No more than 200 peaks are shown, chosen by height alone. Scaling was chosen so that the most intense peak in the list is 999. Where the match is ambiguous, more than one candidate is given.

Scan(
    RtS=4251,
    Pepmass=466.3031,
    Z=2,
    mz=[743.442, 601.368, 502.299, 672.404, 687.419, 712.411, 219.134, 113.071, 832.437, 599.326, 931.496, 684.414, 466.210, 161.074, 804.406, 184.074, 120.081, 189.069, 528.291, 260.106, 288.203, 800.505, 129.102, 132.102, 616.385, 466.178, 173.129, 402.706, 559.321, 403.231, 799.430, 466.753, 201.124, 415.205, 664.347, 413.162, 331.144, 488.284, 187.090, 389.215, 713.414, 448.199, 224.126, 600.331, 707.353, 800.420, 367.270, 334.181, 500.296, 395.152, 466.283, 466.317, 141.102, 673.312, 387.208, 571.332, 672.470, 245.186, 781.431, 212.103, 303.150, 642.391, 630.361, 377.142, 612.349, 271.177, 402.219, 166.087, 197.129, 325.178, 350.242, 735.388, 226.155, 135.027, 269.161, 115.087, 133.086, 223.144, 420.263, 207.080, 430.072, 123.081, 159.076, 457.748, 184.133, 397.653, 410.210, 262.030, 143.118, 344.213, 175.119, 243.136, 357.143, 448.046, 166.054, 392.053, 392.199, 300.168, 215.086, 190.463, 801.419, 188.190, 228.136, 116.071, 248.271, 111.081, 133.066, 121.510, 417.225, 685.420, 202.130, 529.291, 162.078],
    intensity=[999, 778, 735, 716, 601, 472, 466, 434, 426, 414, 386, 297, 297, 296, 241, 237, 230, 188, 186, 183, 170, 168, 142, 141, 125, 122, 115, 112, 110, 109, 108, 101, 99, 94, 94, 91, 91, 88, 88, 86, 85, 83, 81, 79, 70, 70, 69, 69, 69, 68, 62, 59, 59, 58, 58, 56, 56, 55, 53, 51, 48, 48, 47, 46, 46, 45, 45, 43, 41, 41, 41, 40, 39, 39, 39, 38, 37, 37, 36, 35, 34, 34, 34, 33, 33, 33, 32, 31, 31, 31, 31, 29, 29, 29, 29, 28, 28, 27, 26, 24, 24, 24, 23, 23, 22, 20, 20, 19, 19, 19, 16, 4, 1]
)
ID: KPPPPVAIL, probability 0.90
Elemental formula: C46H78N10O10
Calculated monoisotopic mass: 930.5902 Da
Matched intensity: 9%
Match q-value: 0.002
Order taken from the database: K1-P2, P5-V6
Interpreted peaks: 132.102: y1; 245.186: y2; 226.155: b2; 420.263: b4; 616.385: b6; 687.419: b7; 344.213: b7++; 800.505: b8; 403.231: b4-NH3

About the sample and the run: Sample origin: Homo sapiens. Recorded for this sample: material: primary tumor tissue (colon); clinical group: mucinous adenocarcinoma; extract: HLA class I peptides (W6/32 immunoprecipitation). Data were acquired on peptides that had not been treated with a protease. The experiment used Orbitrap Ascend as its mass spectrometer.